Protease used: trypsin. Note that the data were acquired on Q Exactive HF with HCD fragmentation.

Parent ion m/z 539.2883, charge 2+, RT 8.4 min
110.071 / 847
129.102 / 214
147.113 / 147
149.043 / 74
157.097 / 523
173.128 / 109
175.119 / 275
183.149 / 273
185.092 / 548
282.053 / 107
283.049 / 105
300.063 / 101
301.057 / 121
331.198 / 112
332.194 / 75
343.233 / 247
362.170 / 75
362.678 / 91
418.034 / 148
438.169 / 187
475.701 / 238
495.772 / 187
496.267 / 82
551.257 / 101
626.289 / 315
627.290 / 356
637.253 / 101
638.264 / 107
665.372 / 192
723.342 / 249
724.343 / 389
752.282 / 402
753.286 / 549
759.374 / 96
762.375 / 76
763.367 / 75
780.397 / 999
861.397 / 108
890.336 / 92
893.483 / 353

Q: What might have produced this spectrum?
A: SPIN(deam)GQHPVK [98%]

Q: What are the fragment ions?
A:
- y(1) +K, 147.113
- y(3) +PV, 343.233
- y(6) +GQH, 665.372
- y(7) +N(deam), 780.397
- y(8) +I, 893.483
- y(9)^2 +P, 495.772
- b(2) +SP, 185.092
- y(1)-H2O, 129.102
- y(7)-NH3, 763.367
- a(2), 157.097
- internal N(deam)GQH, 438.169
- H immonium, 110.071

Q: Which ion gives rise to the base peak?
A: At m/z 780.397 the ion is y(7), which denotes the last 7 residues (NGQHPVK), charge 1+.

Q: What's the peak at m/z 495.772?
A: The identity of the m/z 495.772 peak is y(9)^2: the last 9 residues (PINGQHPVK), charge 2+.

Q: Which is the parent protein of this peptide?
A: Peptidase inhibitor 3, skin-derived (SKALP) (PI3, F6QLE3), residues 46 to 55.